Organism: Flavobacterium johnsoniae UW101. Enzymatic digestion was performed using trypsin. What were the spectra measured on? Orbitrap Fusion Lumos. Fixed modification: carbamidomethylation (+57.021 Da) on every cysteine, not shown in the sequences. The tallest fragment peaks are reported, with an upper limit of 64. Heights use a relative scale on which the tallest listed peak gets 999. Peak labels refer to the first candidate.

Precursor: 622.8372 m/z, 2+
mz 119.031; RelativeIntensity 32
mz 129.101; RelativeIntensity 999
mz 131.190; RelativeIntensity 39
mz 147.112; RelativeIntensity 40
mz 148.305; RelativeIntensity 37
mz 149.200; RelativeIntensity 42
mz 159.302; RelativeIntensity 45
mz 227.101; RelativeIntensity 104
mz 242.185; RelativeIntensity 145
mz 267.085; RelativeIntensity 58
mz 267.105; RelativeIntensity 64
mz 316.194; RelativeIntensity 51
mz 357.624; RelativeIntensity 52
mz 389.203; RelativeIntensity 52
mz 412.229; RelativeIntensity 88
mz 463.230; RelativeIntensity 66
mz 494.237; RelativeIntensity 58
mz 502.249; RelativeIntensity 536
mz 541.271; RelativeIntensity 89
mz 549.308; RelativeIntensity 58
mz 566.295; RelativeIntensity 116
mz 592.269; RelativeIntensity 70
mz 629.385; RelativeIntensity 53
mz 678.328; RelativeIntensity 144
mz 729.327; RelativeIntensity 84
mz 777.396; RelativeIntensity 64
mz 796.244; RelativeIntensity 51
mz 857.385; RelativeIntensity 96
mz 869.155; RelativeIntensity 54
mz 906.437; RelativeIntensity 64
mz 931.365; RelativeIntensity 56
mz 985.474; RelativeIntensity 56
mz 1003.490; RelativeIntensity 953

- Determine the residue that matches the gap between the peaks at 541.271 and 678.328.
  The gap amounts to 137.057; the matching residue is histidine (H) at residue mass 137.059.

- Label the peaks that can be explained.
  147.112 [y1], 412.229 [y3], 541.271 [y4], 678.328 [y5], 777.396 [y6], 389.203 [y6++], 906.437 [y7], 1003.490 [y8], 502.249 [y8++], 566.295 [y9++], 242.185 [b2], 129.101 [y1-H2O], 985.474 [y8-H2O], 227.101 [internal PE], 267.105 [internal HE], 463.230 [internal PEVH], 592.269 [internal PEVHE], 729.327 [internal PEVHEH]

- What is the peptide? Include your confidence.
  IKPEVHEHQK
Estimated confidence: confident, 99%

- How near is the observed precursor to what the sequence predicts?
  The mass error is -6.0 ppm, as the calculated m/z is 622.8409.